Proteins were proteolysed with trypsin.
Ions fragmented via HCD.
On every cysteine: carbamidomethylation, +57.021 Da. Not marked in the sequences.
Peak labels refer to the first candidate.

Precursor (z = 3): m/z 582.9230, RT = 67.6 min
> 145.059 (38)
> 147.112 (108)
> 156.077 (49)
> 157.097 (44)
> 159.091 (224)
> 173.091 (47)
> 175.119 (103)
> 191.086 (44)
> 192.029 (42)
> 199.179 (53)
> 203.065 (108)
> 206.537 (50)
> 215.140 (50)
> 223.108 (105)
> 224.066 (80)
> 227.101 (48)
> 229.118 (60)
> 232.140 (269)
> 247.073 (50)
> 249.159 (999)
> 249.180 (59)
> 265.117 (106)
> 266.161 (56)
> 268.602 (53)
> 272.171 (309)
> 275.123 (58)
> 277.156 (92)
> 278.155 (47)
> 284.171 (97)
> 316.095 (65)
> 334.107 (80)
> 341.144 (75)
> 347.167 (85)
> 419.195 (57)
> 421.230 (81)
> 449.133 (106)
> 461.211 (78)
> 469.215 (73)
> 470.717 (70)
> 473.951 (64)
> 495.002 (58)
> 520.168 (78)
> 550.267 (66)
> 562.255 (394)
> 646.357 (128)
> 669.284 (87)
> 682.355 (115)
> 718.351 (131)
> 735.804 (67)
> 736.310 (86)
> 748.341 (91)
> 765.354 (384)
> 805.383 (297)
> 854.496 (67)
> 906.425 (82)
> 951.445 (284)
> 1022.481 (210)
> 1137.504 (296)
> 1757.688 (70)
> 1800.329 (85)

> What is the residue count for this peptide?
Number of residues: 14.

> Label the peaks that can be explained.
* 147.112 = y1+ +K
* 284.171 = y2+ +H
* 421.230 = y3+ +H
* 550.267 = y4+ +E
* 765.354 = y6+ +NT
* 951.445 = y7+ +W
* 1022.481 = y8+ +A
* 1137.504 = y9+ +D
* 735.804 = y12++ +DSM
* 277.156 = b2+ +YL
* 266.161 = y2-H2O+
* 748.341 = y6-NH3+
* 669.284 = y11-H2O++
* 461.211 = b4-H2O+
* 249.159 = a2+
* 203.065 = internal-DS
* 229.118 = internal-LD
* 247.073 = internal-MD
* 275.123 = internal-HH
* 316.095 = internal-DSM-H2O
* 334.107 = internal-DSM
* 449.133 = internal-DSMD
* 159.091 = Imm-W
* 736.310 = y12++ M+1

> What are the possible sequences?
YLDSMDAWNTEHHK [99%]

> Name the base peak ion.
What appears at m/z 249.159 is a2+, namely the first 2 residues (YL), charge 1+, minus CO.